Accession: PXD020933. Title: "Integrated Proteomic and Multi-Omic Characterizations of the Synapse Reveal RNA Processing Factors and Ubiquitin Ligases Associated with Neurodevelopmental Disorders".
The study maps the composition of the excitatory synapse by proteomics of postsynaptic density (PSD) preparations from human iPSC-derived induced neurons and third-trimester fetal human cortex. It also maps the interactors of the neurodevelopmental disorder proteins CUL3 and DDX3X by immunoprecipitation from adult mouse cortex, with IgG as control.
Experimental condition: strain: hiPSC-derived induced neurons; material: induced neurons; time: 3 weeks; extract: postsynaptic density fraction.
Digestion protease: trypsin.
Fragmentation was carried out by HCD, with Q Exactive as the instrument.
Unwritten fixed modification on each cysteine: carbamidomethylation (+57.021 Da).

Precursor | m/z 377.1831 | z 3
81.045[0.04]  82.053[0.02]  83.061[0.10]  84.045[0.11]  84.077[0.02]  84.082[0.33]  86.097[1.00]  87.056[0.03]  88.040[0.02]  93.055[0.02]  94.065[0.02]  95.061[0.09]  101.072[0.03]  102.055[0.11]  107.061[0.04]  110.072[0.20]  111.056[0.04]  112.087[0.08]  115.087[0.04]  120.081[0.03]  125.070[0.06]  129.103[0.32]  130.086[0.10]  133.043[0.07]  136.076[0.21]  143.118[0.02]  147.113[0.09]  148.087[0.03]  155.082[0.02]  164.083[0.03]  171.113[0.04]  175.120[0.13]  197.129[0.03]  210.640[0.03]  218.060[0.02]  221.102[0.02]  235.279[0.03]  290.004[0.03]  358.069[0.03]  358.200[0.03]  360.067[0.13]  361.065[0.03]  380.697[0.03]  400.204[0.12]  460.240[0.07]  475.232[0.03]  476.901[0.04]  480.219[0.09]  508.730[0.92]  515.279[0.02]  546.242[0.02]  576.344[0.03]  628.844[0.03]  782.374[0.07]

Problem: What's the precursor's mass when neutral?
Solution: From (m/z − 1.00728) × 3 we get 1128.527 Da.

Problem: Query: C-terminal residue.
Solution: Residue: arginine (R).

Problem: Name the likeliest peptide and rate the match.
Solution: IGCPRPNCR
ID confidence: very high

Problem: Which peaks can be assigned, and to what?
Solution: 86.097 imm. L/I; 87.056 imm. N; 112.087 imm. R-NH3; 133.043 imm. C(cam); 143.118 a2; 171.113 b2; 175.120 y1; 218.060 GC internal; 400.204 y6^2; 480.219 y7^2; 508.730 y8^2; 546.242 y4; 782.374 y6-NH3

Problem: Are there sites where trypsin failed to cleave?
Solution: It has none.